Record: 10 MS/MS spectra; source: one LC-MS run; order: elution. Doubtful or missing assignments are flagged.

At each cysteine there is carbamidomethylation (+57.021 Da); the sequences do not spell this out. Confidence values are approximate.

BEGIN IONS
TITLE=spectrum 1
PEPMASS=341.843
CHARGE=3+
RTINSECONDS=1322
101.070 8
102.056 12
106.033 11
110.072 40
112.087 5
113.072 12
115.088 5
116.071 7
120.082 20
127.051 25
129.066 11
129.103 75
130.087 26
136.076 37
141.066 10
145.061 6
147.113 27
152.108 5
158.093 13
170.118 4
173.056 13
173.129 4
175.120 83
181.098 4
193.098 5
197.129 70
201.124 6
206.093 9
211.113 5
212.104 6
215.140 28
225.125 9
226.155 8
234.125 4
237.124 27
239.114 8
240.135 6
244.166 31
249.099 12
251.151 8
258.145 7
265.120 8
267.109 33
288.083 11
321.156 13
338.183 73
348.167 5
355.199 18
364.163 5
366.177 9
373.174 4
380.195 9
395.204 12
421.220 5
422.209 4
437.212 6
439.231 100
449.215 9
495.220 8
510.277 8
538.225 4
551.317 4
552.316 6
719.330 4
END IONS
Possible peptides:
* IGDDIHEPK | high, 90%
PTMs: none | Theoretical neutral mass: 1022.5033 Da | Stretches of unproven order: I1-I5, H6-E7
Peaks accounted for: y1-H2O at 129.103 | imm(H) at 110.072 | y2 at 244.166 | y1 at 147.113 | y1-NH3 at 130.087 | y3-H2O at 355.199 | imm(E) at 102.056 | y2-H2O at 226.155 | y4 at 510.277 | a3 at 258.145

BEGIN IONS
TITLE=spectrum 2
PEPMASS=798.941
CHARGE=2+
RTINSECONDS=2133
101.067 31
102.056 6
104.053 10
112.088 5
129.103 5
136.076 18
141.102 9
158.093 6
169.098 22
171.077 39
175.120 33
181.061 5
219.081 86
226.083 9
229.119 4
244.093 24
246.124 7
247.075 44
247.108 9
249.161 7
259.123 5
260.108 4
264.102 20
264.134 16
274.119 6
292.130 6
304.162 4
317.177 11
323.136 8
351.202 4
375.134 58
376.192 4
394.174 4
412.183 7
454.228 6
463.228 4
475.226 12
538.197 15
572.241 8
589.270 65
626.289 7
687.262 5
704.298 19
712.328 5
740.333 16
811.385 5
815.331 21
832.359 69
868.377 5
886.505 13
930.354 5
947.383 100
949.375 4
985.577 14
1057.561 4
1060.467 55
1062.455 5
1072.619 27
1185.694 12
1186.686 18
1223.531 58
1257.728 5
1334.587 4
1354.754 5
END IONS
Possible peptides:
* ENPALSVSLRPASQK | high, 90%
PTMs: none | Theoretical neutral mass: 1595.8631 Da | Stretches of unproven order: E1-N2, P3-A4, S8-K15
Peaks accounted for: y10 at 1072.619 | b2 at 244.093 | y9 at 985.577 | y8 at 886.505 | y11 at 1185.694 | b2-H2O at 226.083 | b3-H2O at 323.136 | b4 at 412.183 | a1 at 102.056 | imm(R-NH3) at 112.088 | y1-H2O at 129.103 | b4-H2O at 394.174
Looks chimeric with: DMQYIDQDNGNER, 2+, precursor 799.33. Ions: y1 at 175.120 | b2 at 247.075 | y2 at 304.162 | b3 at 375.134 | y4 at 475.226 | b4 at 538.197 | y5 at 589.270 | y6 at 704.298 | y7 at 832.359 | y8 at 947.383 | y9 at 1060.467 | y10 at 1223.531

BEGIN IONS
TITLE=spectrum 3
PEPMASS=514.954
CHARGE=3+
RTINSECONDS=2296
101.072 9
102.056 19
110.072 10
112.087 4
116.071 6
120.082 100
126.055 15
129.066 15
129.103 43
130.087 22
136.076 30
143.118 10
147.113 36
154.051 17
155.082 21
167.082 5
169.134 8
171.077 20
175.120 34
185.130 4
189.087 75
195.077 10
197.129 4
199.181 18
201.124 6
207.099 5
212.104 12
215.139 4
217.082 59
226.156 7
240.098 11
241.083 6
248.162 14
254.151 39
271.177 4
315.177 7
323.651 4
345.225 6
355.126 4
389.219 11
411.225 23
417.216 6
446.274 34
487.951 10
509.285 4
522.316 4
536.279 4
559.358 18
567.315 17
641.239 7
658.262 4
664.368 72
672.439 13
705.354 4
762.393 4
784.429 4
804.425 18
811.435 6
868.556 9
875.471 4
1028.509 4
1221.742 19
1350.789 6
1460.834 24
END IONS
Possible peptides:
* QENM[Oxidation]RPVLITGLR | high, 90%
PTMs: oxidation on M4 | Theoretical neutral mass: 1541.8348 Da | Stretches of unproven order: Q1-R5, P6-V7, G11-L12
Peaks accounted for: y1 at 175.120 | y4 at 446.274 | y11-CH4SO at 1221.742 | imm(E) at 102.056 | y5 at 559.358 | y6 at 672.439 | b2-H2O at 240.098 | a1 at 101.072 | y8 at 868.556 | y12-CH4SO at 1350.789 | y3 at 345.225 | b2-NH3 at 241.083 | b5-NH3 at 658.262 | b3-NH3 at 355.126 | y2-NH3 at 271.177 | imm(R-NH3) at 112.087

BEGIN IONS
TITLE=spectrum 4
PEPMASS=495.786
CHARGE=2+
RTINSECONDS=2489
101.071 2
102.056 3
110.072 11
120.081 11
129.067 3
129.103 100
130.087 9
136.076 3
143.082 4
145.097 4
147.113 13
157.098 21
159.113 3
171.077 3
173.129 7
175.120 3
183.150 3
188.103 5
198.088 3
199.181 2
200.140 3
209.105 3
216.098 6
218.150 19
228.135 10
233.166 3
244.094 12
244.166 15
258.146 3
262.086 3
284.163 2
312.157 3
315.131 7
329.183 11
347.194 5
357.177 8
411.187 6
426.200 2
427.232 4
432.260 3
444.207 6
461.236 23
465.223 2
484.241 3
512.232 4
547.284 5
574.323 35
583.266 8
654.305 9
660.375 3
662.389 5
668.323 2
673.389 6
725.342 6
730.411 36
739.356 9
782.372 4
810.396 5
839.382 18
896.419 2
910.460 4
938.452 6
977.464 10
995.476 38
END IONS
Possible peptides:
* NTLFATVPK | high, 90%
PTMs: none | Theoretical neutral mass: 989.5546 Da | Stretches of unproven order: N1-T2, F4-A5, T6-V7
Peaks accounted for: y1-H2O at 129.103 | y2 at 244.166 | y1 at 147.113 | imm(F) at 120.081 | b3 at 329.183 | y1-NH3 at 130.087 | b2 at 216.098 | a2 at 188.103 | y6 at 662.389 | b5 at 547.284 | b2-H2O at 198.088 | b3-NH3 at 312.157
Looks chimeric with: GVTCIHAAAGGVGVGVINEAK, 4+, precursor 495.77. Ions: b2 at 157.098 | y2 at 218.150 | b3 at 258.146 | y3 at 347.194 | y4 at 461.236 | y5 at 574.323 | b6 at 668.323 | y6 at 673.389 | y7 at 730.411 | b7 at 739.356 | b8 at 810.396 | b10 at 938.452 | b11 at 995.476

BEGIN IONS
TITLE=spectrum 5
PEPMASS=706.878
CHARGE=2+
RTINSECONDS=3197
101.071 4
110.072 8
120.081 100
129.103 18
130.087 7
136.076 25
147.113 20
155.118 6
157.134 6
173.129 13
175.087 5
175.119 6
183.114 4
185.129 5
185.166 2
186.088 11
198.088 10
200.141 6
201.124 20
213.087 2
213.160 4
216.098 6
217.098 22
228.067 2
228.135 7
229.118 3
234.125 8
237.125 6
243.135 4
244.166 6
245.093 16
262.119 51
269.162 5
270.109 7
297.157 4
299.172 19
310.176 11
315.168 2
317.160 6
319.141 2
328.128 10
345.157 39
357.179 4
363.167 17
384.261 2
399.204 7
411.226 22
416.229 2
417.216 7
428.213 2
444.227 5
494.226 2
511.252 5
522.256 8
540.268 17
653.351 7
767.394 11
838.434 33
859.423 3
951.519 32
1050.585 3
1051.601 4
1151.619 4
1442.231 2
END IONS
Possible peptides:
* FNTVIANIETYK | very high, 99%
PTMs: none | Theoretical neutral mass: 1411.7347 Da | Stretches of unproven order: F1-N2
Peaks accounted for: imm(F) at 120.081 | b2 at 262.119 | b3-H2O at 345.157 | y7 at 838.434 | y8 at 951.519 | imm(Y) at 136.076 | y3 at 411.226 | y1 at 147.113 | internal TV at 201.124 | internal IAN at 299.172 | y1-H2O at 129.103 | b3 at 363.167 | y4 at 540.268 | b2-NH3 at 245.093 | internal TV-CO at 173.129 | y2 at 310.176 | internal AN at 186.088 | y6 at 767.394 | internal NT-H2O at 198.088 | a2 at 234.125 | y4-H2O at 522.256 | y1-NH3 at 130.087 | internal NI at 228.135 | y5 at 653.351 | internal NI-CO at 200.141 | internal NT at 216.098 | internal IA-CO at 157.134 | internal IA at 185.129 | b4-H2O at 444.227 | internal NTV-H2O at 297.157 | internal TV-H2O at 183.114 | internal IE at 243.135 | internal VI at 213.160 | internal NIE at 357.179 | y9 at 1050.585 | internal VI-CO at 185.166 | internal NTV at 315.168 | internal ANIE at 428.213

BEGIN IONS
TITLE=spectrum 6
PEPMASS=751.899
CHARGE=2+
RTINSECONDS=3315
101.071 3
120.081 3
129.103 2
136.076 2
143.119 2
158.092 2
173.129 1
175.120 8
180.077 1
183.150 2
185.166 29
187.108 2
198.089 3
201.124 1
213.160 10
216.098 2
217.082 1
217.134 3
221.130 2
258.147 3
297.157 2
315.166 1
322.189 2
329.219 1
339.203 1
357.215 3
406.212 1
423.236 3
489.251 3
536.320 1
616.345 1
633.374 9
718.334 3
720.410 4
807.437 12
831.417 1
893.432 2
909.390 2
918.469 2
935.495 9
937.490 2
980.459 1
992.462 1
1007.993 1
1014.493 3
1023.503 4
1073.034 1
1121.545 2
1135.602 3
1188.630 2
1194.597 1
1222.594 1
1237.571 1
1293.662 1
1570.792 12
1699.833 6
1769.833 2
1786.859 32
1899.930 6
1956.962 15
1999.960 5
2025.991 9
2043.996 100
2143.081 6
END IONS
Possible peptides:
* QSVPFLIGNDDAVK | high, 90%
PTMs: none | Theoretical neutral mass: 1501.7777 Da | Stretches of unproven order: Q1-S2, P4-L6, G8-K14
Peaks accounted for: b2-H2O at 198.089 | imm(F) at 120.081 | y7 at 718.334 | a1 at 101.071 | y11 at 1188.630 | b2 at 216.098 | b3-H2O at 297.157 | y1-H2O at 129.103 | b3 at 315.166 | y8 at 831.417

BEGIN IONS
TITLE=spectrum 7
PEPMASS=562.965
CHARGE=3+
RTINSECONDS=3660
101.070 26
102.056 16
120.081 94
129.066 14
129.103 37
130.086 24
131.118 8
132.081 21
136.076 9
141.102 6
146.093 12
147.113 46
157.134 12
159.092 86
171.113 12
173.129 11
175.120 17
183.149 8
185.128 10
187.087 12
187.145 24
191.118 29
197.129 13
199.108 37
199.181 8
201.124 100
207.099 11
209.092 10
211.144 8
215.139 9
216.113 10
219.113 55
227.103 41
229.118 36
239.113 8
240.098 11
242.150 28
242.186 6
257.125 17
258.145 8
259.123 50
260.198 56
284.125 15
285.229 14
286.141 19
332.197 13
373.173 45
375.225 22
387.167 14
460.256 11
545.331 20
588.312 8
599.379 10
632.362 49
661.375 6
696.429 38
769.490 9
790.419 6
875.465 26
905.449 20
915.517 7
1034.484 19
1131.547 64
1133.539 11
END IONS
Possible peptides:
* DLLTLPEDEMNKIR | very high, 99%
PTMs: none | Theoretical neutral mass: 1685.8658 Da | Stretches of unproven order: D1-L2, L3-L5, M10-I13
Peaks accounted for: a2 at 201.124 | y9 at 1131.547 | b2 at 229.118 | y7 at 905.449 | y8 at 1034.484 | y1 at 175.120 | imm(E) at 102.056 | y5 at 661.375 | y6 at 790.419
Looks chimeric with: FAIQQPEGWSGIDIK, 3+, precursor 563.63. Ions: y1 at 147.113 | b2 at 219.113 | y2 at 260.198 | b3 at 332.197 | y3 at 375.225 | b4 at 460.256 | y5 at 545.331 | b5 at 588.312 | y6 at 632.362 | y8 at 875.465

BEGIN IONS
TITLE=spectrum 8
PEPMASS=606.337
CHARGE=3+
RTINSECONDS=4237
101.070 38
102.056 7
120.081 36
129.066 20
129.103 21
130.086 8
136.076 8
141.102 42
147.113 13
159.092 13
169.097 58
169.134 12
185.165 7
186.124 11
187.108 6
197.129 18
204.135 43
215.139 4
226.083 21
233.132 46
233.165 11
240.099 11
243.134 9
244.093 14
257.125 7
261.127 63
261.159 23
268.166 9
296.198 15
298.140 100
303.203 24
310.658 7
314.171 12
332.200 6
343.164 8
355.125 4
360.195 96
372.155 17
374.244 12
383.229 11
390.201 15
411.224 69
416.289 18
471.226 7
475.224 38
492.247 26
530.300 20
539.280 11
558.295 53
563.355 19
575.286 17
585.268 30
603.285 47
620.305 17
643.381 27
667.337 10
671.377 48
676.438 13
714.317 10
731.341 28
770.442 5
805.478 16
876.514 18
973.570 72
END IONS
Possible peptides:
* M[Oxidation]LVDQQIPAELFLVGK | very high, 99%
PTMs: oxidation on M1 | Theoretical neutral mass: 1815.9805 Da | Stretches of unproven order: M1-L2
Peaks accounted for: internal PAE at 298.140 | b3 at 360.195 | y9 at 973.570 | b4-CH4SO at 411.224 | b2 at 261.127 | internal PA at 169.097 | internal PAELF at 558.295 | internal PAELFL at 671.377 | b5 at 603.285 | a2 at 233.132 | y2 at 204.135 | internal PA-CO at 141.102 | b4 at 475.224 | imm(Q) at 101.070 | imm(F) at 120.081 | b5-H2O at 585.268 | b6 at 731.341 | y3 at 303.203 | internal LF at 261.159 | y1-H2O at 129.103 | y5 at 563.355 | b2-CH4SO at 197.129 | y8 at 876.514 | y4 at 416.289 | a5 at 575.286 | y7 at 805.478 | b3-CH4SO at 296.198 | internal ELF at 390.201 | internal DQ at 244.093 | y6 at 676.438 | y1 at 147.113 | internal AEL at 314.171 | internal LFL at 374.244 | internal LF-CO at 233.165 | y2-H2O at 186.124 | b5-CH4SO at 539.280 | b6-CH4SO at 667.337 | b6-NH3 at 714.317 | internal EL at 243.134 | internal VDQ at 343.164 | y1-NH3 at 130.086 | imm(E) at 102.056 | internal QQ at 257.125 | a3 at 332.200 | y2-NH3 at 187.108 | internal EL-CO at 215.139

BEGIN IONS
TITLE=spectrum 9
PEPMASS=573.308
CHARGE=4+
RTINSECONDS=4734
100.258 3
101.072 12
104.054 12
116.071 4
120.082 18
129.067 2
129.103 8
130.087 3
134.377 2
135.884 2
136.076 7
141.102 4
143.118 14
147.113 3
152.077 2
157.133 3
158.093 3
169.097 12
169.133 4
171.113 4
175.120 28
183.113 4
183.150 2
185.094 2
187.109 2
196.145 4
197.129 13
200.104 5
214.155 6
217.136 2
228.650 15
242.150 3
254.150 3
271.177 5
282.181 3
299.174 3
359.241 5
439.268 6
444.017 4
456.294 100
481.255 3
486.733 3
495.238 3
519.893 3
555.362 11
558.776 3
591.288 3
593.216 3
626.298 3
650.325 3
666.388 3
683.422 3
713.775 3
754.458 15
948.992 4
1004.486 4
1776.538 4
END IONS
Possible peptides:
* QAAIVNIHGGAWVYGSKEVYK | low, 60%
Peaks accounted for: a1 at 101.072 | y1-H2O at 129.103 | imm(Y) at 136.076 | b2 at 200.104 | y1 at 147.113 | b10^2 at 481.255 | y5 at 666.388 | y1-NH3 at 130.087

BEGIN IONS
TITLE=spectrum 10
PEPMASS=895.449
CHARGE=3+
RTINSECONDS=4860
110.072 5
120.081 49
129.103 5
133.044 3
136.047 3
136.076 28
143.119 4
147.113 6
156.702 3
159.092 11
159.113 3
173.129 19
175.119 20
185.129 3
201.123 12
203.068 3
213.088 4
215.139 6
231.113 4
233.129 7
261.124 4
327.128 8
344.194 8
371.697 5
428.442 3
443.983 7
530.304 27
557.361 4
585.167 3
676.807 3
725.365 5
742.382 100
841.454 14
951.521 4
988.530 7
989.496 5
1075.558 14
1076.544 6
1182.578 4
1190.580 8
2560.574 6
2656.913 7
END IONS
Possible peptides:
* FTLAGNVEEYGISLDSFVPDNIQR | high, 90%
PTMs: none | Theoretical neutral mass: 2683.3130 Da | Stretches of unproven order: F1-L14, P19-D20, N21-Q23
Peaks accounted for: y6 at 742.382 | imm(F) at 120.081 | imm(Y) at 136.076 | y4 at 530.304 | y1 at 175.119 | internal IS-CO at 173.129 | y7 at 841.454 | y9 at 1075.558 | internal IS at 201.123 | y10 at 1190.580 | b3-H2O at 344.194 | internal PDN at 327.128 | y8 at 988.530 | internal TL at 215.139 | y6^2 at 371.697 | y6-NH3 at 725.365 | internal PD at 213.088 | b2-H2O at 231.113 | internal DS at 203.068 | internal LA at 185.129

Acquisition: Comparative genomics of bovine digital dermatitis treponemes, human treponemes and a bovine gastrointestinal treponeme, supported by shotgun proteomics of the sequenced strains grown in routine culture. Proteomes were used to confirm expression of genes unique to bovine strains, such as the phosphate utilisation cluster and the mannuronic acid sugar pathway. Experimental condition: material: cell pellet. The proteins were cleaved with trypsin. Instrument of acquisition: Q Exactive.